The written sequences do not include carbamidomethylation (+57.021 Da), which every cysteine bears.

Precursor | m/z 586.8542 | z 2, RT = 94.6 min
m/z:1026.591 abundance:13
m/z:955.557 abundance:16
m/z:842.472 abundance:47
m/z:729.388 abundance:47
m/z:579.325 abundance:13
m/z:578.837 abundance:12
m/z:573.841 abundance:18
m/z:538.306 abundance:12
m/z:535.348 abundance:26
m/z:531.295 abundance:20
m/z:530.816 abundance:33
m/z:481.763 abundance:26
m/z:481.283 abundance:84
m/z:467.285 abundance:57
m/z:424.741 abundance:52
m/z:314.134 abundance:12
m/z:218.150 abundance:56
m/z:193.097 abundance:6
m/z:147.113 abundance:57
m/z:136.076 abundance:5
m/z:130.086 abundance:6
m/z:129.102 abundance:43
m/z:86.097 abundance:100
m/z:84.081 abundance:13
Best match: VRGSVTELLAK (0.90)
Mods: none | Elemental formula: C51H93N15O16 | Calculated monoisotopic mass: 1171.6925 Da | Mass error: +1.2 ppm | Share of listed intensity explained: 62% | Backbone bonds with an ion: 4 of 10 | Observed mass: 1171.694 Da
Peak identities: imm(K-NH3) (84.081), imm(L/I) (86.097), y1-H2O (129.102), y1-NH3 (130.086), y1 (147.113), y2 (218.150), b5-H2O (481.283), b7 (729.388), b8 (842.472), b9 (955.557), b10 (1026.591)

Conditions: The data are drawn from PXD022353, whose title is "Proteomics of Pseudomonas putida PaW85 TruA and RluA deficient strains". Organism(s): Pseudomonas putida KT2440. Digestion was done with trypsin. These spectra were measured on LTQ Orbitrap XL.